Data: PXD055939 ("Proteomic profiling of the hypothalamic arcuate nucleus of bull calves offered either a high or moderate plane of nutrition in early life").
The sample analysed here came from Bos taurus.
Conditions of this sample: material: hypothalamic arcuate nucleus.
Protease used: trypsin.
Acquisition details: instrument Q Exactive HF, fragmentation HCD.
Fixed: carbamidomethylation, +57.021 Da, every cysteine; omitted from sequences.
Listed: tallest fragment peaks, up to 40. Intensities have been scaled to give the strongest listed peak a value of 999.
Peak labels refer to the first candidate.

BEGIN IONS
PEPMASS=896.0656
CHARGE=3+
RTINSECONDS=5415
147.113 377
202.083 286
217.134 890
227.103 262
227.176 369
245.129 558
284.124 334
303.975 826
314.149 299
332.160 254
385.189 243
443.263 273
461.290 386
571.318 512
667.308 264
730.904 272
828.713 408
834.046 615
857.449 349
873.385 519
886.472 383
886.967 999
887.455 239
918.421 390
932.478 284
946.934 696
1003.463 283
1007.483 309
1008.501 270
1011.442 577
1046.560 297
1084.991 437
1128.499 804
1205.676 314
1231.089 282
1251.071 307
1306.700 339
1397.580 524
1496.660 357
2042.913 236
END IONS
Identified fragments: 147.113 (y1 +K) | 461.290 (y3 +WK) | 1007.483 (y8) | 1397.580 (y11 +DCD) | 1496.660 (y12 +V) | 918.421 (y15++ +PEI) | 946.934 (y16++ +G) | 1011.442 (y17++ +E) | 1084.991 (y18++ +F) | 1128.499 (y19++ +S) | 834.046 (y21+++ +PF) | 284.124 (b3 +ADP) | 932.478 (y7-H2O) | 314.149 (int. PFS-H2O) | 332.160 (int. PFS)
Proposed sequence: ADPFSFEGPEIVDCDGCTIDWKK (0.99)
Theoretical neutral mass: 2685.1727 Da; Intensity explained: 40%; Cleavages seen: 12 of 22; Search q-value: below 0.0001; Protein's organism: Bos taurus; Neutral mass: 2685.175 Da